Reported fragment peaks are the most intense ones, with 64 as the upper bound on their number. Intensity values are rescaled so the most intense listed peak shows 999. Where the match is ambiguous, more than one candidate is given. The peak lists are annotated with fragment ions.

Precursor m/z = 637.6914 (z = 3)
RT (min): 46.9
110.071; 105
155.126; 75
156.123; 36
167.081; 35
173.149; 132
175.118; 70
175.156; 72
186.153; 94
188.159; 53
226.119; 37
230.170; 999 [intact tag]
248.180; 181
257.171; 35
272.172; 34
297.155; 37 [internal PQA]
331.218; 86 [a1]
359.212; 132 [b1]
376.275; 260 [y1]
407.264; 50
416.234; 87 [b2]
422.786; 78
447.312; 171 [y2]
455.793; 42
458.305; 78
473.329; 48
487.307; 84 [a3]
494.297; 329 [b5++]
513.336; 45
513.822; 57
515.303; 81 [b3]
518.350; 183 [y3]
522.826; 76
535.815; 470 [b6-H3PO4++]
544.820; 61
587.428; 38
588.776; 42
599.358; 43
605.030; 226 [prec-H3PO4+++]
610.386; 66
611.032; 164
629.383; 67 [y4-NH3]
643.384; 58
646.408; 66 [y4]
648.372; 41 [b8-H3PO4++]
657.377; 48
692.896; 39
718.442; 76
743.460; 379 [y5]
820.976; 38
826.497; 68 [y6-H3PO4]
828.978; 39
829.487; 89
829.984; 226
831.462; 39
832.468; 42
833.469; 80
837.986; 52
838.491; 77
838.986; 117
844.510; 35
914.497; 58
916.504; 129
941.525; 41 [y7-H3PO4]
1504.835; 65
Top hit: [TMT6plex]-EGVK[TMT6plex]DT[Phospho]PQAAK[TMT6plex]
Reliability: near certain, 99%
Elemental formula: C72[13C]12H143N17[15N]3O27P | Mass error: +2.1 ppm | Matched intensity: 55% | Backbone bonds with an ion: 9 of 10 | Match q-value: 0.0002 | Observed mass: 1910.052 Da | Residues the ladder does not order: K4-D5

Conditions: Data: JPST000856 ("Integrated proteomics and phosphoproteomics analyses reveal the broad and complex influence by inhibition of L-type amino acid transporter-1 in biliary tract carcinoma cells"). Sample from Homo sapiens. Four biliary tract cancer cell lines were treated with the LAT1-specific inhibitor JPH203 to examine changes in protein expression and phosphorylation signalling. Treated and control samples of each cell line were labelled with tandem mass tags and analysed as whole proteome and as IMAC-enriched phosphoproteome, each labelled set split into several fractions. Conditions of this sample: strain: HuCCT1; material: biliary tract cancer cells; extract: IMAC phosphopeptide enrichment. The protein sample was treated with trypsin for digestion. Data were collected on Q Exactive.